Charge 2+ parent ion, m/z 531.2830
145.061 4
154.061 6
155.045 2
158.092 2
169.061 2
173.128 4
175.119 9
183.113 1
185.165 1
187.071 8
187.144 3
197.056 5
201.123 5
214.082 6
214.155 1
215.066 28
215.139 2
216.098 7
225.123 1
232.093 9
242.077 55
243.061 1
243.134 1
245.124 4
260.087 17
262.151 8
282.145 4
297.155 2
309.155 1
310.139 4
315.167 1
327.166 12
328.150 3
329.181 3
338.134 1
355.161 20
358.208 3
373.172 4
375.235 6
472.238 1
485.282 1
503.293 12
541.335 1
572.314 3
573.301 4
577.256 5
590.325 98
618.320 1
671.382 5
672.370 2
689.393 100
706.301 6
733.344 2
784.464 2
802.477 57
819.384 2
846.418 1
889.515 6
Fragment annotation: 175.12 = y(1) | 262.15 = y(2) | 503.29 = y(5) | 590.33 = y(6) | 689.39 = y(7) | 373.17 = b(4) | 472.24 = b(5) | 158.09 = y(1)-17 | 245.12 = y(2)-17 | 485.28 = y(5)-18 | 572.31 = y(6)-18 | 573.30 = y(6)-17 | 671.38 = y(7)-18 | 355.16 = b(4)-18 | 145.06 = int. GS | 173.13 = int. SI-28 | 183.11 = int. SI-18 | 201.12 = int. SI | 216.10 = int. AGS | 329.18 = int. AAVS
Shortlist:
  TEAAVSIAGSR	0.99
Theoretical neutral mass: 1060.5513 Da
Matched intensity: 52%
Bonds covered: 5 of 10
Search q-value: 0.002
From protein: DNA damage-induced apoptosis suppressor protein (Ddias, Q6NZG4)
Taxon: Mus musculus
Neutral mass: 1060.551 Da
Order taken from the database: T1-A4, I7-G9

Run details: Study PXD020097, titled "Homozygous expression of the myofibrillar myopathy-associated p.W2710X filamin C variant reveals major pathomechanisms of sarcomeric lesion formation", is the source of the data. The biological source of the sample is Mus musculus. The sample: material: soleus muscle fiber sarcoplasm, laser-microdissected; extract: tryptic digest. Protein digestion was performed with trypsin. Data were collected on Q Exactive.